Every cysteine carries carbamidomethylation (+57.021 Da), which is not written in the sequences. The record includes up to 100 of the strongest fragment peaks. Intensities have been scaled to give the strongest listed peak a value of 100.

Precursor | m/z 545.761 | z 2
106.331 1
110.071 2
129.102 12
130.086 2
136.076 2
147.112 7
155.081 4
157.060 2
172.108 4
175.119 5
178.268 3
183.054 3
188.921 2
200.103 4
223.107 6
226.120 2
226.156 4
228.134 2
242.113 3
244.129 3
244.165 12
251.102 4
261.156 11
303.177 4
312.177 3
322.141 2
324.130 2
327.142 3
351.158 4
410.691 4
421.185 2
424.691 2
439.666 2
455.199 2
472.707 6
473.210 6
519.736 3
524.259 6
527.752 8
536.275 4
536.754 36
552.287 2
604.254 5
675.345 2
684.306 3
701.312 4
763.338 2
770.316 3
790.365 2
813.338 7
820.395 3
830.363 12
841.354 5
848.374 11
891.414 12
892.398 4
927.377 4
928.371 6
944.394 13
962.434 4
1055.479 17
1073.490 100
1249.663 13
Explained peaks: 147.11 [y(1)] | 261.16 [y(2)] | 675.35 [y(5)] | 790.37 [y(6)] | 891.41 [y(7)] | 200.10 [b(2)] | 701.31 [b(6)] | 351.16 [b(6)++] | 830.36 [b(7)] | 944.39 [b(8)] | 472.71 [b(8)++] | 129.10 [y(1)-H2O] | 130.09 [y(1)-NH3] | 244.13 [y(2)-NH3] | 473.21 [y(8)-NH3++] | 684.31 [b(6)-NH3] | 813.34 [b(7)-NH3] | 927.38 [b(8)-NH3] | 172.11 [a(2)] | 536.75 [parent-H2O++]
Interpretation: QATDREENK
Certainty: 99%
Modified residues: none | Intensity explained: 35% | Bond coverage: 6 of 8 | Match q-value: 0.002 | Neutral mass: 1089.507 Da | Residues the ladder does not order: Q1-A2, R5-E6

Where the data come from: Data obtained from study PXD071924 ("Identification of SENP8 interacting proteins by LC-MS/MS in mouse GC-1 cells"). Sample source (organism): Mus musculus. The proteins were cleaved with trypsin. Instrument = Orbitrap Fusion Lumos. The peak lists were processed by MaxQuant, which moves fragments of known charge to their 1+ m/z.